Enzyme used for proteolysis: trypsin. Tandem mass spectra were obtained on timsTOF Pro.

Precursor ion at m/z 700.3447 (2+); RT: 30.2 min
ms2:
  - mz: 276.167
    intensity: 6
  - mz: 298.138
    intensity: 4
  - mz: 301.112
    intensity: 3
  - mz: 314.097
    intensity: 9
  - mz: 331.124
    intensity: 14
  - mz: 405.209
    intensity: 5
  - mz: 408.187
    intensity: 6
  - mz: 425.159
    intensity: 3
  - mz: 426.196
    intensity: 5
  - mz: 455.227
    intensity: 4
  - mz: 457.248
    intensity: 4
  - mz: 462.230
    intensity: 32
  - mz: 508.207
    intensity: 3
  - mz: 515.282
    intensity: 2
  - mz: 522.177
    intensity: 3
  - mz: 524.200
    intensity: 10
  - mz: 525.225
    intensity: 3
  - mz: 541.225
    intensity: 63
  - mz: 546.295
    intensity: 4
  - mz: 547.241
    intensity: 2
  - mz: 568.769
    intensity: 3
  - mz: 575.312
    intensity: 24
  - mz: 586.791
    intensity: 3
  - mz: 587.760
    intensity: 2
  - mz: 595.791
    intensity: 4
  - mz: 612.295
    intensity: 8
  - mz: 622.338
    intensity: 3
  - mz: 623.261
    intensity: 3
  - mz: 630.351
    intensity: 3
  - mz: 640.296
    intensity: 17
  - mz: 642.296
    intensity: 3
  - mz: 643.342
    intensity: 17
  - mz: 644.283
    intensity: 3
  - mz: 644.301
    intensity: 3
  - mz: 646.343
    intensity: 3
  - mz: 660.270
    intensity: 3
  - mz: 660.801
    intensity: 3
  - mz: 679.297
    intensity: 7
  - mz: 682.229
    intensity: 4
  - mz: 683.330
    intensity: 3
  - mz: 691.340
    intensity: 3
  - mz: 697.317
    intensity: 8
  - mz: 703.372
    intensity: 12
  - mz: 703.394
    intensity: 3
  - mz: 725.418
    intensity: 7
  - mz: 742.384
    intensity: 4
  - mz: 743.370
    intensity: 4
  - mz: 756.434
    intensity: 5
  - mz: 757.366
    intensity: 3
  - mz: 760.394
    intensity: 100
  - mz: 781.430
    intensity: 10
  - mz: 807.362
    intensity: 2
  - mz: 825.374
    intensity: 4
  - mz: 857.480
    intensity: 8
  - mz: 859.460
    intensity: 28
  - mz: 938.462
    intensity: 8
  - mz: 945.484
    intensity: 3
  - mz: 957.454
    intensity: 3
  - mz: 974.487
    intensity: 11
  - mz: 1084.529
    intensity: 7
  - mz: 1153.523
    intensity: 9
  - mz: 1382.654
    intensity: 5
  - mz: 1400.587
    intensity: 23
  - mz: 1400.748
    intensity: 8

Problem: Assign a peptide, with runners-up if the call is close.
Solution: (-17.03)-QVSQDVGQLGETR
Estimated probability: 0.99

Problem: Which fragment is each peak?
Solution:
- 760.394: y7
- 541.225: b5
- 462.230: y4
- 859.460: y8
- 575.312: y5
- 640.296: b6
- 331.124: internal-SQD
- 703.372: y6
- 974.487: y9
- 524.200: b5-17
- 612.295: a6
- 938.462: b9
- 697.317: b7
- 1084.529: y10-18
- 679.297: b7-18
- 408.187: b4-18
- 276.167: y2
- 405.209: y3
- 426.196: b4
- 743.370: y7-17
- 825.374: b8
- 742.384: y7-18
- 298.138: b3
- 957.454: y9-17
- 623.261: b6-17
- 691.340: parent-18^2
- 807.362: b8-18

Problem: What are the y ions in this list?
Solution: y2, y3, y4, y5, y6, y7, y8 and y9.

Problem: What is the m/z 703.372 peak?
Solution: m/z 703.372 = y6; the last 6 residues (QLGETR), charge 1+.

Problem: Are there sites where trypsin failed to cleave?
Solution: No missed sites.

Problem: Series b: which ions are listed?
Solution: b3, b4, b5, b6, b7, b8 and b9.